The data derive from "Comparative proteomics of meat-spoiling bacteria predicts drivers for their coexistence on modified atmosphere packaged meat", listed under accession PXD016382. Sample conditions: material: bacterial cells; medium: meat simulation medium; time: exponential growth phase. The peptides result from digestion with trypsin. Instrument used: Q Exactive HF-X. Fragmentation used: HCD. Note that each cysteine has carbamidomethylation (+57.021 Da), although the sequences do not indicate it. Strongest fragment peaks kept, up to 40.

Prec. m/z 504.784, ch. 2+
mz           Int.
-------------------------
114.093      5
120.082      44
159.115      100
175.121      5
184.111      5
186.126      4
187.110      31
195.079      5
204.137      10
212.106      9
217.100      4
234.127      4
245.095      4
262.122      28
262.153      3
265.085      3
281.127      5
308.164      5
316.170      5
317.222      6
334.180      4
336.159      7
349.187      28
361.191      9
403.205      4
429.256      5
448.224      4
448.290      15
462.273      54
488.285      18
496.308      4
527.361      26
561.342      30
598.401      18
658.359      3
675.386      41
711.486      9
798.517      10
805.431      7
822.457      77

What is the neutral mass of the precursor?
1007.553 Da, which is the difference m/z − 1.00728 multiplied by 2.

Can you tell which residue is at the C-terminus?
Arginine, symbol R.

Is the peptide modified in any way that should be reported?
No.

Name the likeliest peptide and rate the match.
#1 SVFNVLSSR [near certain]

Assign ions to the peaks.
175.12: y1 +R
262.15: y2 +S
349.19: y3 +S
462.27: y4 +L
561.34: y5 +V
675.39: y6 +N
822.46: y7 +F
187.11: b2 +SV
334.18: b3 +F
448.22: b4 +N
658.36: y6-NH3
805.43: y7-NH3
316.17: b3-H2O
159.12: a2
234.13: internal FN-CO
262.12: internal FN
361.19: internal VFN
120.08: imm F

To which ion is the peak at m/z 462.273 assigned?
m/z 462.273 is due to y4, that is, the last 4 residues (LSSR), charge 1+.

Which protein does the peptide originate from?
Tyrosine decarboxylase (tdc, A0AAW8R8H0, Carnobacterium divergens), residues 72 to 80; it is shared, with other genes numbering 1.